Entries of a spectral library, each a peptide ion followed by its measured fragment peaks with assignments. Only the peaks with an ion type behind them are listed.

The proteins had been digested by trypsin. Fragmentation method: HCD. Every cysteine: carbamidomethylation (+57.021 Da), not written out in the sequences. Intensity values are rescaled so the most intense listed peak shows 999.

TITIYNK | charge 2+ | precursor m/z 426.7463
74.06 99 a1
84.08 71 imm. K-NH3
86.10 293 imm. L/I
87.06 11 imm. N
129.10 175 y1-H2O
130.09 49 y1-NH3
136.08 85 imm. Y
147.11 98 y1
187.14 999 a2
197.13 25 b2-H2O
215.14 171 b2
243.15 12 y2-H2O
244.13 35 y2-NH3
250.12 14 YN-CO internal
261.16 138 y2
278.11 35 YN internal
298.18 19 b3-H2O
316.19 11 b3
378.20 20 TIY internal
407.19 23 y3-NH3
424.22 155 y3
537.30 29 y4
638.35 158 y5
Assignment confidence: 99%

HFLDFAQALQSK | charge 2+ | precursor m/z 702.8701
101.07 130 imm. Q
110.07 999 imm. H
120.08 560 imm. F
129.10 218 y1-H2O
130.09 101 y1-NH3
147.11 164 y1
233.16 47 FL-CO internal
234.15 193 y2
242.15 59 LQ internal
257.14 471 a2
261.16 45 FL internal
263.10 43 DF internal
285.13 555 b2
334.14 39 DFA internal
344.19 97 y3-H2O
345.18 101 y3-NH3
362.20 124 y3
366.18 42 b6(2+)
376.19 53 FLD internal
380.21 171 b3-H2O
398.22 44 b3
465.73 48 b8(2+)
475.29 104 y4
513.25 72 b4
546.33 87 y5
660.32 92 b5
674.38 52 y6
693.86 45 parent-H2O(2+)
731.35 80 b6
745.42 53 y7
859.41 92 b7
892.48 81 y8
930.44 109 b8
1007.51 66 y9
1043.55 41 b9
1120.61 178 y10
1267.66 105 y11
Assignment confidence: 99%

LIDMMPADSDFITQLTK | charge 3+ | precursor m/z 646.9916
147.11 339 y1
199.18 528 a2
227.18 213 b2
248.16 379 y2
284.12 523 PAD internal
342.20 799 b3
343.20 360 ITQ internal
360.16 172 IDM internal
361.25 223 y3
445.25 135 a4
473.24 209 b4
486.18 656 PADSD internal
489.30 167 y4
491.20 245 IDMM internal
590.35 999 y5
604.28 238 b5
633.25 143 PADSDF internal
668.34 176 y12(2+)
703.43 560 y6
850.50 277 y7
1167.60 208 y10
Assignment confidence: 99%

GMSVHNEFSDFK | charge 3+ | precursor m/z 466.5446
101.11 42 imm. K
102.06 97 imm. E
104.05 218 imm. M
110.07 999 imm. H
120.08 795 imm. F
129.10 604 y1-H2O
130.09 363 y1-NH3
147.11 642 y1
159.11 374 SV-CO internal
161.07 732 a2
187.11 60 SV internal
189.07 166 b2
237.14 75 VH internal
244.09 77 NE internal
252.11 188 HN internal
276.17 88 y2-H2O
294.18 856 y2
306.16 189 SVH-H2O internal
324.17 228 SVH internal
350.14 49 FSD internal
363.14 45 HNE-H2O internal
381.15 98 HNE internal
391.16 44 NEF internal
409.21 75 y3
438.21 85 SVHN internal
496.24 139 y4
503.72 52 y8-NH3(2+)
512.23 348 b5
528.22 46 HNEF internal
561.77 43 y9(2+)
605.28 128 y10(2+)
643.31 113 y5
772.35 91 y6
869.37 52 y7-NH3
886.39 245 y7
1023.46 93 y8
Assignment confidence: 99%